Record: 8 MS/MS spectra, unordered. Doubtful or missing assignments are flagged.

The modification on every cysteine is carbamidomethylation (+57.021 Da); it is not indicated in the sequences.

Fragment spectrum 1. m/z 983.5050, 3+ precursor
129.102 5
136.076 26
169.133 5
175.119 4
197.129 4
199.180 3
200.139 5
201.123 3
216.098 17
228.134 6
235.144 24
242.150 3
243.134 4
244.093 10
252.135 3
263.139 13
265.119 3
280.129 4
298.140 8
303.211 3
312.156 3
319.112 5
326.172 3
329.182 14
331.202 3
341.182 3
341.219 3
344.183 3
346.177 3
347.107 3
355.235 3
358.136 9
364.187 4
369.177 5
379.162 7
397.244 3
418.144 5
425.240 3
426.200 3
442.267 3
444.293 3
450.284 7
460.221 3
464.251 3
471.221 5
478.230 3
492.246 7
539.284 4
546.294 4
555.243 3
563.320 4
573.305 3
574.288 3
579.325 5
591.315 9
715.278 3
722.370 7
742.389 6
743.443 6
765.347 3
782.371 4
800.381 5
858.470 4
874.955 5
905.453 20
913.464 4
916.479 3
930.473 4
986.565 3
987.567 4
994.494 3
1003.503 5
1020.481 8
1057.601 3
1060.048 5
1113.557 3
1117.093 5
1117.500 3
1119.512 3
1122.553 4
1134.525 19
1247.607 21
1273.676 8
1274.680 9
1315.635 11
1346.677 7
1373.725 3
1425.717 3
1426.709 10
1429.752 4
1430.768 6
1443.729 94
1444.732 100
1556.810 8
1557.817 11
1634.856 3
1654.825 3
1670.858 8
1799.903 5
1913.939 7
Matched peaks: no ion series assigned
Peptide: unidentified
Neutral mass: 2947.493 Da

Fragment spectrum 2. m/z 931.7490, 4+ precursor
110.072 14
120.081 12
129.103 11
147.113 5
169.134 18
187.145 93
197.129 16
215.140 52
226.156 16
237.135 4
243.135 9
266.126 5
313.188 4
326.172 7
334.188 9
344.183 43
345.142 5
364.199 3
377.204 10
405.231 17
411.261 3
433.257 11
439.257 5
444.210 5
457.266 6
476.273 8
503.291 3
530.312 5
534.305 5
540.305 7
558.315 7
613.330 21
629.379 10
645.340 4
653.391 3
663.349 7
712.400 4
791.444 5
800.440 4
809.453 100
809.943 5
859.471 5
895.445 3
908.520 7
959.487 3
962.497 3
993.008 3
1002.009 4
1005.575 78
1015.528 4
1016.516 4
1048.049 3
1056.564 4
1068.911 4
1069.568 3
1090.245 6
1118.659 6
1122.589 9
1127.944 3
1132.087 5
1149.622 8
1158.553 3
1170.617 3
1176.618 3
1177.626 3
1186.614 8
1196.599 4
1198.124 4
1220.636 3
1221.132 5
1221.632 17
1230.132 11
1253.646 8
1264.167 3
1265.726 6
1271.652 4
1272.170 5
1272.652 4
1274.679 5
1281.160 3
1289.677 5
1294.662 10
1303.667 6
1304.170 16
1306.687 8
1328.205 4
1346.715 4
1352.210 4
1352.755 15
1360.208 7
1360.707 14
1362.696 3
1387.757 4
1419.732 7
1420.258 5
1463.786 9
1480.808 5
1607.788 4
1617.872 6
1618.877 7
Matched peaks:
y1 +K 147.113
y3 +TE 377.204
y4 +V 476.273
y5 +H 613.330
y6 +V 712.400
y7 +P 809.453
y7^2 405.231
y8 +V 908.520
y9 +P 1005.575
y9^2 503.291
y10 +I 1118.659
y11 +F 1265.726
y12 +S 1352.755
y13 +Q 1480.808
y14 +H 1617.872
y20^2 1176.618
y22^2 +PY 1306.687
y30^3 1170.617
b2 +TL 215.140
b3 +E 344.183
b4 +I 457.266
b5 +T 558.315
b7 +LE 800.440
b19^2 1122.589
b20^2 +Q 1186.614
b21^2 +S 1230.132
b22^2 +F 1303.667
b23^2 +I 1360.208
y1-H2O 129.103
y7-H2O 791.444
y13-NH3 1463.786
y22-CH4SO^2 1274.679
b2-H2O 197.129
b3-H2O 326.172
b4-H2O 439.257
b5-H2O 540.305
b6-H2O 653.391
b21-H2O^2 1221.132
b22-H2O^2 1294.662
a2 187.145
a5 530.312
int(PK) 226.156
int(VH) 237.135
int(LE) 243.135
int(HQ) 266.126
int(SPK) 313.188
int(PVH) 334.188
int(VPVH) 433.257
int(PVHVT) 534.305
int(PVPVHV) 629.379
int(PVHVTE) 663.349
H immonium 110.072
F immonium 120.081
b22^2 iso1 1304.170
b23^2 iso1 1360.707
y14 iso1 1618.877
Peptide: TLEITLESPKPYFIDM[Oxidation]LVHQSFIPVPVHVTEK
Confidence in the match: almost certain
Runners-up: nothing close
Elemental formula: C174H271N39O49S
Share of listed intensity explained: 79%
Neutral mass: 3722.967 Da

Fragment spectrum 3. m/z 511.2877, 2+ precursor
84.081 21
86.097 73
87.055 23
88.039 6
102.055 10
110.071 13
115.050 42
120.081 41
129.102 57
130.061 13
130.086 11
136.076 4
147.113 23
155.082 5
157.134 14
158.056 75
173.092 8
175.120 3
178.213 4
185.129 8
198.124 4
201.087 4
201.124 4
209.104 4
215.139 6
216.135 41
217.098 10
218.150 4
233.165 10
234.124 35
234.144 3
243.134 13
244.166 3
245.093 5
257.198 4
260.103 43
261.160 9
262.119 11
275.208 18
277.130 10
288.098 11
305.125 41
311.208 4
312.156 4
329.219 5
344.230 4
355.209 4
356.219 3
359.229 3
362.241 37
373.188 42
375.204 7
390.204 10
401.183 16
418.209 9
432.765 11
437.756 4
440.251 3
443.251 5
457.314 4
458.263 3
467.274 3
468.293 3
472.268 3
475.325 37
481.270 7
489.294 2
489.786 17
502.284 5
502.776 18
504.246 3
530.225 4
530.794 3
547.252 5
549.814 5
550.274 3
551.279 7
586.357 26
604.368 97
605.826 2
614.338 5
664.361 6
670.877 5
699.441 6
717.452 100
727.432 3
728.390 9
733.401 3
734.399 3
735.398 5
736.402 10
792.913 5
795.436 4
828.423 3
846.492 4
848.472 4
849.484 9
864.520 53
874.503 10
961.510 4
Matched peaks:
y1 +K 147.113
y2 +K 275.208
y3 +S 362.241
y4 +I 475.325
y5 +E 604.368
y6 +L 717.452
y6^2 359.229
y7 +F 864.520
y7^2 432.765
y1-H2O 129.102
y1-NH3 130.086
y2-H2O 257.198
y3-H2O 344.230
y4-H2O 457.314
y5-H2O 586.357
y6-H2O 699.441
a3 390.204
int(SK-H2O) 198.124
int(IS) 201.124
int(LE-CO) 215.139
int(SK) 216.135
int(FL-CO) 233.165
int(LE) 243.134
int(FL) 261.160
int(ISK-H2O) 311.208
int(ISK) 329.219
int(LEI) 356.219
int(LEIS) 443.251
int(EISK) 458.263
K-NH3 immonium 84.081
L/I immonium 86.097
E immonium 102.055
F immonium 120.081
Peptide: [Acetyl]-N[Deamidated]FLEISKK
Confidence in the match: more likely than not
Runners-up: [Acetyl]-NFLEISKK isolated at M+1 [less likely]
Neutral mass: 1020.561 Da

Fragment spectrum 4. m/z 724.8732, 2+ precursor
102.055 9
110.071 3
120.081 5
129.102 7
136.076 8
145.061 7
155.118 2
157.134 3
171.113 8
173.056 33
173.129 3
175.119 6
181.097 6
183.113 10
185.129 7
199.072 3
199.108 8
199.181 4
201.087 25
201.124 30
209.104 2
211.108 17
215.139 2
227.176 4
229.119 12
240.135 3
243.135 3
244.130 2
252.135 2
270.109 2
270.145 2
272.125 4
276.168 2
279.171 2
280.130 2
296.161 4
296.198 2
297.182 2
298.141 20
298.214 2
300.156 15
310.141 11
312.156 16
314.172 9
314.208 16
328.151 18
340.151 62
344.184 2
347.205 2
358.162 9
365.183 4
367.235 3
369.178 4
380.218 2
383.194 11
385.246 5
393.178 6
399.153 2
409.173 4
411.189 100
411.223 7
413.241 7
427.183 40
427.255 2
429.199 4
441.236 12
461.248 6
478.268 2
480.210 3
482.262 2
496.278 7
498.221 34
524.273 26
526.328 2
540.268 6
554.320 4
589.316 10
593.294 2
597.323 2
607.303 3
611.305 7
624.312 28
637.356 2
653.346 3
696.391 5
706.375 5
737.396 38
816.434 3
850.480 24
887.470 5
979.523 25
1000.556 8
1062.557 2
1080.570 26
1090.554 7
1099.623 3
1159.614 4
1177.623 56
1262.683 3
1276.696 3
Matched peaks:
y1 +R 175.119
y2 +T 276.168
y3 +A 347.205
y4 +N 461.248
y5 +Y 624.312
y6 +I 737.396
y7 +I 850.480
y8 +E 979.523
y9 +T 1080.570
y10 +P 1177.623
y10^2 589.316
y11 +V 1276.696
y9-H2O 1062.557
y10-H2O 1159.614
a2 243.135
int(PTE-H2O) 310.141
int(PTE) 328.151
int(TEI) 344.184
int(PTEI) 441.236
int(PTEII) 554.320
E immonium 102.055
Y immonium 136.076
Peptide: [Acetyl]-EVPTEIIYNATR isolated at M+1
Confidence in the match: highly likely
Runners-up: nothing close
Elemental formula: C64H102N16O22
Share of listed intensity explained: 29%
Neutral mass: 1447.732 Da (M+1 peak)

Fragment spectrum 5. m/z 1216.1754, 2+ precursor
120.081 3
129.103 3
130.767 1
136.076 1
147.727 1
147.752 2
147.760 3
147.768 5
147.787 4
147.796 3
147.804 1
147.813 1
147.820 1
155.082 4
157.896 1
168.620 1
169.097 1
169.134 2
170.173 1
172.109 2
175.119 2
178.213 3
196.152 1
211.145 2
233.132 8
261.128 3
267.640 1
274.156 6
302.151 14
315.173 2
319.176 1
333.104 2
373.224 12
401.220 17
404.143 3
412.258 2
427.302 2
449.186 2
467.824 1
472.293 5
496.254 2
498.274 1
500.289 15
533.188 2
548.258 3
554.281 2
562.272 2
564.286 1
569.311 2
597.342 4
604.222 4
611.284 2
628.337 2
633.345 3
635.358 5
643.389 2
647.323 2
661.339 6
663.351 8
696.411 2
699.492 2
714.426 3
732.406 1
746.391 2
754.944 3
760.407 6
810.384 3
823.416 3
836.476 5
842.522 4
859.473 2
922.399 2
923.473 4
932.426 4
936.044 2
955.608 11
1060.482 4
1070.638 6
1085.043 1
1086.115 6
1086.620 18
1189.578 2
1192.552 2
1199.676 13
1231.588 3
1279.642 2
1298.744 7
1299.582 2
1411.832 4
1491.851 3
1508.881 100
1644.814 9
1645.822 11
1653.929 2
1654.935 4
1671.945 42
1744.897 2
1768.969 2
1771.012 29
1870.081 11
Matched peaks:
y1 +R 175.119
y5 643.389
y6 +A 714.426
y7 +K 842.522
y8 +I 955.608
y9 +D 1070.638
y10 +E 1199.676
y11 +V 1298.744
y12 +L 1411.832
y13 +P 1508.881
y13^2 754.944
y14 +Y 1671.945
y14^2 836.476
y15 +V 1771.012
y16 +V 1870.081
y19^2 +PGF 1086.115
b2 +M[Oxidation]L 261.128
b5 +PGF 562.272
b6 +V 661.339
b7 +V 760.407
b8 +Y 923.473
b15^2 859.473
y13-NH3 1491.851
y14-H2O 1653.929
b5-CH4SO 498.274
b6-CH4SO 597.342
b7-CH4SO 696.411
a2 233.132
a6 633.345
a7 732.406
int(PG) 155.082
int(LP) 211.145
int(PGF) 302.151
int(PGFV) 401.220
int(PGFVV) 500.289
int(PLVED) 554.281
int(PGFVVY) 663.351
F immonium 120.081
Y immonium 136.076
y14-H2O iso1 1654.935
Peptide: M[Oxidation]LPGFVVYPLVEDIKAQLNLR
Confidence in the match: almost certain
Runners-up: nothing close
Elemental formula: C113H183N27O30S
Share of listed intensity explained: 68%
Neutral mass: 2430.336 Da

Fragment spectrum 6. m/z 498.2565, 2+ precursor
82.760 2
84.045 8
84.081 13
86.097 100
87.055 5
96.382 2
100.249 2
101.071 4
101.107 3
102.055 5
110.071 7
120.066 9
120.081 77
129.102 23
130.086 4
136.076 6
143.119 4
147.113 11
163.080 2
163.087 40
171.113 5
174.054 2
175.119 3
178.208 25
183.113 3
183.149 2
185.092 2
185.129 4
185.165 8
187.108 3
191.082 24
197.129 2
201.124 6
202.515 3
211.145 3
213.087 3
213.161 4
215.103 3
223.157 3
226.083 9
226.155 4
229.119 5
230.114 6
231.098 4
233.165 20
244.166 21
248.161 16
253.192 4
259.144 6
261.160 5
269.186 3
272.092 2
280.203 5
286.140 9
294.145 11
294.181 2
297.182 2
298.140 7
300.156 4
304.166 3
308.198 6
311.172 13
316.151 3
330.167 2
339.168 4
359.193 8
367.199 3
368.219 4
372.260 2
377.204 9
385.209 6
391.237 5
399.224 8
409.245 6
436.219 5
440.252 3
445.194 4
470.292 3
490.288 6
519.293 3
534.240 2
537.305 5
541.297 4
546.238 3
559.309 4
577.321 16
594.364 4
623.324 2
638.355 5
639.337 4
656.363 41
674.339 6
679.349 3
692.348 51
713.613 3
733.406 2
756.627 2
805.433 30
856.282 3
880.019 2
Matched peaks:
y1 +K 147.113
y2 +T 248.161
y3 +E 377.204
y4 +I 490.288
y5 +S 577.321
y6 +D 692.348
y7 +L 805.433
y1-H2O 129.102
y1-NH3 130.086
y3-H2O 359.193
y5-H2O 559.309
y6-H2O 674.339
int(LDS-H2O) 298.140
int(LDS) 316.151
int(SIE) 330.167
int(DSIE) 445.194
E-H2O immonium 84.045
K-NH3 immonium 84.081
L/I immonium 86.097
K immonium 101.107
E immonium 102.055
F immonium 120.081
Peptide: [Acetyl]-FLDSIETK isolated at M+1
Confidence in the match: highly likely
Runners-up: nothing close
Elemental formula: C45H71N9O16
Share of listed intensity explained: 46%
Neutral mass: 994.498 Da (M+1 peak)

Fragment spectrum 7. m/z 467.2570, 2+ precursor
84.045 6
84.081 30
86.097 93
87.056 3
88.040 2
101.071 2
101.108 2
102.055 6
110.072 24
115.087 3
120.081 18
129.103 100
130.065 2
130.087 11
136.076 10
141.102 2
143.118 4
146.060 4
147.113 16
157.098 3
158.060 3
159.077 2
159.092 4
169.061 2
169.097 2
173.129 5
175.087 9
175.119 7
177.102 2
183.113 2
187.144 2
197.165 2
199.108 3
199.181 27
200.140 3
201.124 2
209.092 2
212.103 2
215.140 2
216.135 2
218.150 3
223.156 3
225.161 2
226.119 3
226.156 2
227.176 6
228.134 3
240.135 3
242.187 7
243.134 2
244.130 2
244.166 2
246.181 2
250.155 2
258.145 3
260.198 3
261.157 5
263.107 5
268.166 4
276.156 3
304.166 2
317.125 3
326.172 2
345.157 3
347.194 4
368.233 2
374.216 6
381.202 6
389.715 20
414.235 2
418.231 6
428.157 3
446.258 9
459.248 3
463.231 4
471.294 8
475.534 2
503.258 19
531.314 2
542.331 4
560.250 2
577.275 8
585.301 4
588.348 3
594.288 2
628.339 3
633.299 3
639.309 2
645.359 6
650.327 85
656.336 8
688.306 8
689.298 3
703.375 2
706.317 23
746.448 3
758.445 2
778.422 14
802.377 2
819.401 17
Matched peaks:
y1 +R 175.119
y3 +QA 374.216
y4 +E 503.258
y5 +F 650.327
y6 +K 778.422
y6^2 389.715
y5-NH3 633.299
y6-NH3^2 381.202
b3-NH3 414.235
E-H2O immonium 84.045
K-NH3 immonium 84.081
L/I immonium 86.097
Q immonium 101.071
K immonium 101.108
E immonium 102.055
F immonium 120.081
Peptide: [Acetyl]-LKFEQAR
Confidence in the match: highly likely
Runners-up: nothing close
Elemental formula: C42H68N12O12
Share of listed intensity explained: 40%
Neutral mass: 932.499 Da

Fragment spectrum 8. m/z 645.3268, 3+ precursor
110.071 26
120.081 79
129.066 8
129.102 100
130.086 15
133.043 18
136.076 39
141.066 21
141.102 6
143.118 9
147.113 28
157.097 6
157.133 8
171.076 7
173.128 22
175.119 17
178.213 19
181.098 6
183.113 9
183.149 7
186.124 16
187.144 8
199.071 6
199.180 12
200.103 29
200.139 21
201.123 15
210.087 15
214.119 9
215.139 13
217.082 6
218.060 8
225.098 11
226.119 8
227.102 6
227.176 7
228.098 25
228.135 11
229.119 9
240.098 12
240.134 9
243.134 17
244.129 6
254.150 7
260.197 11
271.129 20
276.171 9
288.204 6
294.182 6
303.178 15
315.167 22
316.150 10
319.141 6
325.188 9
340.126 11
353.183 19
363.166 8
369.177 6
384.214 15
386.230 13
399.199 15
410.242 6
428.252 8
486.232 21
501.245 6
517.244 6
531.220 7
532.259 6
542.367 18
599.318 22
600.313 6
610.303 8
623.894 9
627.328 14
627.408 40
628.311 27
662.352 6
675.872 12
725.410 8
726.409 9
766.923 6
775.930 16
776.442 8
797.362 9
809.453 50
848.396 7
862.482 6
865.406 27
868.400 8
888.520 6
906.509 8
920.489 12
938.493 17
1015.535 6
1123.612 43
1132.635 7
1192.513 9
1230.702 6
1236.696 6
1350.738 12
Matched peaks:
y1 +K 147.113
y3 +HD 399.199
y3^2 200.103
y4 +S 486.232
y5 +I 599.318
y7 +PI 809.453
y8 +E 938.493
y10 +GK 1123.612
y11 +I 1236.696
y1-H2O 129.102
y1-NH3 130.086
y2-H2O 244.129
y8-H2O 920.489
int(GKE) 315.167
int(SHD) 340.126
int(IGKE) 428.252
H immonium 110.071
F immonium 120.081
y5 iso1 600.313
Peptide: [Acetyl]-FLT[Phospho]VN[Deamidated]IGKEPIISHDK
Confidence in the match: about even
Runners-up: [Acetyl]-FLT[Phospho]VNIGKEPIISHDK isolated at M+1 [less likely]
Neutral mass: 1932.959 Da

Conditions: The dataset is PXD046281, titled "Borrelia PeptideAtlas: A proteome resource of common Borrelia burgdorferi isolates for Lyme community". The sample under study is from Borreliella burgdorferi.